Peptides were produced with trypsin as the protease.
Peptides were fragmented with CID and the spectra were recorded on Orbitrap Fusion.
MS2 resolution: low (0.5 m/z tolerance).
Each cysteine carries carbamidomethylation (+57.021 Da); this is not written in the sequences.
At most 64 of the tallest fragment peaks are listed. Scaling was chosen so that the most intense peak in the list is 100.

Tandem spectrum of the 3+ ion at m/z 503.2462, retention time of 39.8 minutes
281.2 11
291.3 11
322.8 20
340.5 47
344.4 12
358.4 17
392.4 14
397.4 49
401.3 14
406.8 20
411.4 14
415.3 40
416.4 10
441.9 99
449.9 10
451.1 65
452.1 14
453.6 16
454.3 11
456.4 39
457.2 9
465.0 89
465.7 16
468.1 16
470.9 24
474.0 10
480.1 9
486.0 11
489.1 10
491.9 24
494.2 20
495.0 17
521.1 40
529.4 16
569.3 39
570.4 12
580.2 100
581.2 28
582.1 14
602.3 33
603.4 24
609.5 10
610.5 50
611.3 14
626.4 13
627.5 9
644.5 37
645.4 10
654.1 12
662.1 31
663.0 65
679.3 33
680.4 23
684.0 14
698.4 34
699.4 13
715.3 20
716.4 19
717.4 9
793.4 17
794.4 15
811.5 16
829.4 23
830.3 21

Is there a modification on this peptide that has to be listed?
None to report.

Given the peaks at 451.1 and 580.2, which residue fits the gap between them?
A residue mass of 129.0, that of glutamate (E), matches the observed gap of 129.1.

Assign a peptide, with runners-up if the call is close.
{"AHYVMLNVECSGK": 0.99}

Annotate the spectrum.
451.1 (y4); 580.2 (y5); 679.3 (y6); 340.5 (y6(2+)); 793.4 (y7); 397.4 (y7(2+)); 602.3 (b5); 715.3 (b6); 358.4 (b6(2+)); 829.4 (b7); 415.3 (b7(2+)); 465.0 (b8(2+)); 529.4 (b9(2+)); 609.5 (b10(2+)); 452.1 (y4 13C); 581.2 (y5 13C)

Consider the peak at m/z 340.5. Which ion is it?
The annotation at m/z 340.5 is y6(2+), which stands for the last 6 residues (VECSGK), charge 2+.

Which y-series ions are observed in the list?
y4, y5, y6 and y7.

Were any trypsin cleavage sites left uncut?
None present.